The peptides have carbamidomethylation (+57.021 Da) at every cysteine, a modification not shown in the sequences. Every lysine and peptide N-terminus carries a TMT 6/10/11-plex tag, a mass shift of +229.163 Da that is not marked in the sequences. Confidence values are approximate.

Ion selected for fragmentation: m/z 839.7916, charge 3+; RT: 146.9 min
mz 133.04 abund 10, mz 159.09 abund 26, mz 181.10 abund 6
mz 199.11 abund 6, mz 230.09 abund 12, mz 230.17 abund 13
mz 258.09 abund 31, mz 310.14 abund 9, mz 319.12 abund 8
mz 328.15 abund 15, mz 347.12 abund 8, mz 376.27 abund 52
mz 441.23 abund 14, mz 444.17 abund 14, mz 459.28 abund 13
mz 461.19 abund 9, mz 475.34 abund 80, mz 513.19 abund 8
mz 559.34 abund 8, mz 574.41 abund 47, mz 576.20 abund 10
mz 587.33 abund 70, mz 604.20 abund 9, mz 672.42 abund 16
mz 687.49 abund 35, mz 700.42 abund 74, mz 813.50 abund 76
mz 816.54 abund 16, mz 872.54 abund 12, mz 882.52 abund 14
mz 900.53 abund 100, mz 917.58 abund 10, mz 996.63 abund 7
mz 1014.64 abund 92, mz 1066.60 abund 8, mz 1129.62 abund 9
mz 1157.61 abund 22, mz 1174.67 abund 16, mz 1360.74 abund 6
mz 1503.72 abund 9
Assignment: GTAQILSPCWCPTELVVK
How sure: 99%
PTMs: only the fixed ones
Theoretical neutral mass: 2516.3537 Da
Share of listed intensity explained: 97%
Backbone bonds with an ion: 14 of 17
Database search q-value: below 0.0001
Organism: Felis catus
Measured neutral mass: 2516.353 Da
Ions assigned:
ion	m/z
b7	900.53
y7	1014.64
y2	475.34
b6	813.50
b5	700.42
b4	587.33
y1	376.27
y3	574.41
y4	687.49
internal-PC	258.09
imm W	159.09
b9	1157.61
a5	672.42
y5	816.54
y8	1174.67
internal-PTE	328.15
internal-PTEL	441.23
internal-PCW	444.17
b7-H2O	882.52
intact tag	230.17
b3	459.28
internal-PC-CO	230.09
a7	872.54
y6	917.58
imm C(cam)	133.04
internal-PTE-H2O	310.14
b11	1503.72
a9	1129.62
internal-PCWC	604.20
a4	559.34
internal-CW	347.12
internal-CW-CO	319.12
y7-H2O	996.63
internal-PT-H2O	181.10
internal-PT	199.11
y9	1360.74

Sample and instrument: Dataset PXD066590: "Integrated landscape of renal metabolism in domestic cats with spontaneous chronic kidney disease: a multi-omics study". The sample is from Felis catus. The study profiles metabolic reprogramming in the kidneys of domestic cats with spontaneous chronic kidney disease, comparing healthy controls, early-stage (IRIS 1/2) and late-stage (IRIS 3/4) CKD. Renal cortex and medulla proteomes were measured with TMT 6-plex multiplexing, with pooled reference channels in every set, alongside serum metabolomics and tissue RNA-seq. Experimental condition: material: kidney cortex. The enzyme used for digestion was trypsin. The instrument in this experiment was Orbitrap Fusion Lumos.